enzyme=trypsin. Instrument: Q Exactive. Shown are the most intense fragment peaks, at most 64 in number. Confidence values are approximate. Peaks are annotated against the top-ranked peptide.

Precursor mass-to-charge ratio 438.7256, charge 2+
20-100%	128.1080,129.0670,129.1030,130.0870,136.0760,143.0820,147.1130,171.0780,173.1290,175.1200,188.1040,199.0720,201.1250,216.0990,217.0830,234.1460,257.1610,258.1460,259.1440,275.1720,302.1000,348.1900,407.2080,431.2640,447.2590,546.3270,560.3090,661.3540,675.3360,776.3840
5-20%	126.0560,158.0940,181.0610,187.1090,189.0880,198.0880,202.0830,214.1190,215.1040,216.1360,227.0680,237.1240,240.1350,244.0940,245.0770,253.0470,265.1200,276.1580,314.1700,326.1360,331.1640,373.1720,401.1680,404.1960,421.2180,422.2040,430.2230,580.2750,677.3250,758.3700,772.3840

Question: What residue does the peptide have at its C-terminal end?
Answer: Lysine [K].

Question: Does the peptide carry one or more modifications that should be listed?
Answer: No modifications to list.

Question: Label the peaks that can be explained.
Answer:
129.1030  y1-H2O
130.0870  y1-NH3
147.1130  y1
188.1040  a2
198.0880  b2-H2O
199.0720  b2-NH3
216.0990  b2
216.1360  y2-H2O
234.1460  y2
314.1700  internal-DVV
331.1640  y3-NH3
348.1900  y3
447.2590  y4
546.3270  y5
661.3540  y6

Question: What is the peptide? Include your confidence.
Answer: {"NTDVVNSK": 0.99}

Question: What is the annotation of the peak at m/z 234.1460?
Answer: m/z 234.1460 is assigned as y2, that is, the last 2 residues (SK), charge 1+.

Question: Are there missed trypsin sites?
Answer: No, none.

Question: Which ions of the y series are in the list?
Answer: y1, y2, y3, y4, y5 and y6.

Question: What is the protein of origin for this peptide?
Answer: Peptidyl-prolyl cis-trans isomerase CYP28, chloroplastic (CYP28, O65220), residues 145 to 152 (other genes whose proteins hold it: 3).